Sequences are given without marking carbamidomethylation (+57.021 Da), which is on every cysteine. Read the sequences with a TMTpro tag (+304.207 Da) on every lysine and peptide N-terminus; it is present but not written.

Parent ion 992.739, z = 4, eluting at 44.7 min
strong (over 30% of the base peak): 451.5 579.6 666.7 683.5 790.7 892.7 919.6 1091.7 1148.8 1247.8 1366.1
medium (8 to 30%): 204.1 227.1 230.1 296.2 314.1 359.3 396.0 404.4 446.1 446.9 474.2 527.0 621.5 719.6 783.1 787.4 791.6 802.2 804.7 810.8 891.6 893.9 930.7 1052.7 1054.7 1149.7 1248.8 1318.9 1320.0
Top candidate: VEEGAEGDGVASNTQVQASALSPTPSECPESQK
Estimated confidence: 90%
Mods: only the fixed ones; Chemical formula: C152[13C]14H269N41[15N]4O64S; Matched intensity: 74%; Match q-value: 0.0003; Source protein: Opioid growth factor receptor (Ogfr, Q99PG2); Residues: 431-463; Species: Mus musculus
Interpreted peaks:
| m/z | ion |
|---|---|
| 396.0 | b5++ |
| 404.4 | b1 |
| 446.9 | y5++ |
| 451.5 | y1 |
| 527.0 | y6++ |
| 579.6 | y2 |
| 666.7 | y3 |
| 683.5 | y9++ |
| 719.6 | b4 |
| 790.7 | b5 |
| 791.6 | b5 13C |
| 892.7 | y5 |
| 919.6 | b6 |
| 1052.7 | y6 |
| 1091.7 | b8 |
| 1148.8 | b9 |
| 1149.7 | b9 13C |
| 1247.8 | b10 |
| 1248.8 | b10 13C |
| 1318.9 | b11 |
| 1320.0 | b11 13C |
| 1366.1 | y9 |

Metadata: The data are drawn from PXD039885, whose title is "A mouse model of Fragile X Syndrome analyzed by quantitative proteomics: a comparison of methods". The specimen is from Mus musculus. The study compares seven quantitative proteomics strategies (label-free DDA, BoxCar, DIA, and several TMTpro methods including MS2, SPS-MS3, real-time search and complementary ion quantification) on cerebellum from wild type and Fmr1 knockout mice, a model of Fragile X Syndrome. Four biological replicates per genotype, each pooled from three mice, were prepared. In TMT runs all samples of both genotypes are multiplexed in one run. Conditions of this sample: material: cerebellum; tmt mix: wild type and Fmr1 knockout. The peptides result from digestion with trypsin. Data were collected with HCD fragmentation on Orbitrap Eclipse. The fragment scans are low resolution (about ±0.5 m/z).